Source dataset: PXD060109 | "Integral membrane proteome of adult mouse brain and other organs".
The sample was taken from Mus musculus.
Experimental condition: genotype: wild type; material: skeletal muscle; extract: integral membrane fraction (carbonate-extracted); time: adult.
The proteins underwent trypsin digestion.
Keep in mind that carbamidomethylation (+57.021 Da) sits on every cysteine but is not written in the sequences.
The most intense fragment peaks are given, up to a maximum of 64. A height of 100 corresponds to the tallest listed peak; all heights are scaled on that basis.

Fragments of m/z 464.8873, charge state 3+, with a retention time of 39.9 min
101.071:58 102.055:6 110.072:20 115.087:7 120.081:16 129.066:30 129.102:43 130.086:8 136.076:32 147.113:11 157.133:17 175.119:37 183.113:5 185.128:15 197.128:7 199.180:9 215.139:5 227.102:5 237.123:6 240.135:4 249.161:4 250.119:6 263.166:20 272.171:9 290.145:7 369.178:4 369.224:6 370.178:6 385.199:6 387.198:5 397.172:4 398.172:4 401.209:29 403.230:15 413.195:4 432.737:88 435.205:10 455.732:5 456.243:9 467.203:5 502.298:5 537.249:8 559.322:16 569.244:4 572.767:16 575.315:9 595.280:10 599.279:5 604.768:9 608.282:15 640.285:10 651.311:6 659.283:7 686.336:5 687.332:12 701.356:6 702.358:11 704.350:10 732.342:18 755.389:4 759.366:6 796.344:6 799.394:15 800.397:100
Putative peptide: IAAFGHHSYSM[+15.9949]R (0.99)
Mods: oxidation on M11; Precursor mass error: -0.3 ppm; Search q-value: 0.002; Precursor neutral mass: 1391.640 Da; Order taken from the database: S8-M11
Peaks accounted for:
175.119	y1
136.076	Imm-Y
110.072	Imm-H
732.342	y6-CH4SO
157.133	a2
572.767	y10-CH4SO^2
120.081	Imm-F
608.282	y11-CH4SO^2
403.230	b4
185.128	b2
595.280	y5-CH4SO
435.205	y7-CH4SO^2
640.285	y11^2
604.768	y10^2
537.249	y9-CH4SO^2
659.283	y5
796.344	y6
467.203	y7^2
413.195	int(AFGH)
569.244	y9^2